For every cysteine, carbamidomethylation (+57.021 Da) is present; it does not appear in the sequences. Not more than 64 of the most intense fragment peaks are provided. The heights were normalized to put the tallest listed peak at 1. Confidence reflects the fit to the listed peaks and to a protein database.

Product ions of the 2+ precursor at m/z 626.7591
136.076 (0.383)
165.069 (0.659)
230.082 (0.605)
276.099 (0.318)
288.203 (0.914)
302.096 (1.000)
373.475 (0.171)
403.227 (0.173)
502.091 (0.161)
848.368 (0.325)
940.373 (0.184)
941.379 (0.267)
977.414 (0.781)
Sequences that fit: {"M[+15.9949]QEDNTDDLR": "90%"}
Molecular formula: C47H77N15O23S | Bond coverage: 4 of 9 | Order not shown by the fragments: M1-Q2, D4-D7, L9-R10
Explained peaks: y2 at 288.20; y3 at 403.23; y7 at 848.37; y8 at 977.41; b2 at 276.10

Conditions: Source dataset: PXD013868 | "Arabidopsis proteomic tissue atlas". The sample was prepared from Arabidopsis thaliana. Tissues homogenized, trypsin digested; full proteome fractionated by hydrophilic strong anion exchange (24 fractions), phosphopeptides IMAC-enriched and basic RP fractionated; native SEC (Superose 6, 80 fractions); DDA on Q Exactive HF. Sample conditions: strain: Columbia-0; genotype: wild type. Protease for the digest: trypsin. Instrument: Q Exactive HF (fragmentation by HCD).